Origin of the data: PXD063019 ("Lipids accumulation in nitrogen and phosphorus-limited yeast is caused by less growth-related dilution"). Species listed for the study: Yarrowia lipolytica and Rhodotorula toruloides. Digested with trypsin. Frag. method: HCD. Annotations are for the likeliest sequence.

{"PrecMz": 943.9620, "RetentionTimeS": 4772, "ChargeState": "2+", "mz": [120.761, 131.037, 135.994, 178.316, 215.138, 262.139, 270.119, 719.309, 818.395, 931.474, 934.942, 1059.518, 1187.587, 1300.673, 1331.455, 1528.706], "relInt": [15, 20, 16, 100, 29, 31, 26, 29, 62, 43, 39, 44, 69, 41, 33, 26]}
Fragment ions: 262.139 (y2); 719.309 (y6); 818.395 (y7); 931.474 (y8); 934.942 (prec-H2O²⁺); 1059.518 (y9); 1187.587 (y10); 1300.673 (y11); 1528.706 (y12)
What it could be:
- IGTSC(nem)LQQLVEDNVDK [confident, 98%]
Mods: N-ethylmaleimide on C5; Formula: C79H131N21O30S; Share of listed intensity explained: 62%; Measured neutral mass: 1885.909 Da; Order not fixed by the main ion series: I1-S4, E11-V14, D15-K16